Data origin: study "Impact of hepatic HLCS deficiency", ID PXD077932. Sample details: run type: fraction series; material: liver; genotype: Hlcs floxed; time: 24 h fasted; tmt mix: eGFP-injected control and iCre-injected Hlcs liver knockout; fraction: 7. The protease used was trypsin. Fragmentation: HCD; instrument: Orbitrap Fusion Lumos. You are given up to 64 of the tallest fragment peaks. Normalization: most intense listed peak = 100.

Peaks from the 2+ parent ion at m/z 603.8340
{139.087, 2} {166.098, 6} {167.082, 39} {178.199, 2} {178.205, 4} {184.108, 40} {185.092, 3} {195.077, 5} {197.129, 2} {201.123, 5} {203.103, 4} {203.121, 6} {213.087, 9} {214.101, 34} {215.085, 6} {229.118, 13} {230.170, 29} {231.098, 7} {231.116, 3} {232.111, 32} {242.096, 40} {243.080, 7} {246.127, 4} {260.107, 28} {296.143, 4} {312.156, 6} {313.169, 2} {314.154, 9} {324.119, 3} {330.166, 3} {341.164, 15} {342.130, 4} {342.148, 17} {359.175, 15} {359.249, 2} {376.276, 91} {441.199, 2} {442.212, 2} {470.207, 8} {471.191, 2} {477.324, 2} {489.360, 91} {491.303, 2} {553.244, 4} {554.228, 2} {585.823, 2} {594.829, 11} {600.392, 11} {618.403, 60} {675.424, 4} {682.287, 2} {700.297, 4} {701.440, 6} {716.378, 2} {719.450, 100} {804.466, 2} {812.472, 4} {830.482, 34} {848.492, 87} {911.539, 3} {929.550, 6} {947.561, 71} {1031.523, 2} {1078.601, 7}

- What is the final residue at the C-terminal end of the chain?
  K, that is, lysine.

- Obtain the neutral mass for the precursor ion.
  1205.653 Da, i.e. (m/z − 1.00728) × 2.

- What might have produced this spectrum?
  1. QMVETELK(tmt), almost certain, 99%

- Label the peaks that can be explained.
  y1 at 376.276, y2 at 489.360, y3 at 618.403, y4 at 719.450, y5 at 848.492, y6 at 947.561, y7 at 1078.601, b2 at 260.107, b3 at 359.175, y1-NH3 at 359.249, y3-H2O at 600.392, y4-H2O at 701.440, y5-H2O at 830.482, y6-H2O at 929.550, b2-H2O at 242.096, b2-NH3 at 243.080, b3-H2O at 341.164, b3-NH3 at 342.148, b4-H2O at 470.207, b4-NH3 at 471.191, b6-H2O at 700.297, a2 at 232.111, p-H2O²⁺ at 594.829, internal-VE-CO at 201.123, internal-ET-CO at 203.103, internal-MV-CO at 203.121, internal-ET-H2O at 213.087, internal-VE at 229.118, internal-ET at 231.098, internal-MV at 231.116, internal-VET-H2O at 312.156, internal-VET at 330.166, whole tag at 230.170